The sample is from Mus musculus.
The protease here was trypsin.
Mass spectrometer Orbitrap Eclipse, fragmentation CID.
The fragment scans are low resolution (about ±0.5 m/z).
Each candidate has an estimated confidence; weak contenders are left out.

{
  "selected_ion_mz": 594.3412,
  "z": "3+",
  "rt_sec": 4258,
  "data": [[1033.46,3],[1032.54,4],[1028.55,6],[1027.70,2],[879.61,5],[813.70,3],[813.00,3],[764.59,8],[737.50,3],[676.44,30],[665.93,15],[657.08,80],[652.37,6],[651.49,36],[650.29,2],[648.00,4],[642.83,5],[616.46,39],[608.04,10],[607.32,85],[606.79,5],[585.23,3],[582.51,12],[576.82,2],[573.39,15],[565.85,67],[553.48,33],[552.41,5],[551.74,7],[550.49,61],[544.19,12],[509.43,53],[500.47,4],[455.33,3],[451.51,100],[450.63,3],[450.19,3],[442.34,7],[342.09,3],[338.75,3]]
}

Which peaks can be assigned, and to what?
{"y1": 451.51, "y2": 550.49, "y3": 651.49, "y4": 764.59, "y5": 879.61, "y7(2+)": 553.48, "b1": 442.34, "b3": 676.44, "b3(2+)": 338.75, "b6(2+)": 509.43, "b7(2+)": 565.85, "b8(2+)": 616.46, "b9(2+)": 665.93, "b8-H2O(2+)": 607.32, "b9-H2O(2+)": 657.08, "y3 13C": 652.37}

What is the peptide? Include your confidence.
{"[TMTpro]-HFSPEDLTVK[TMTpro]": 0.99}

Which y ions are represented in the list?
y1, y2, y3, y4, y5 and y7.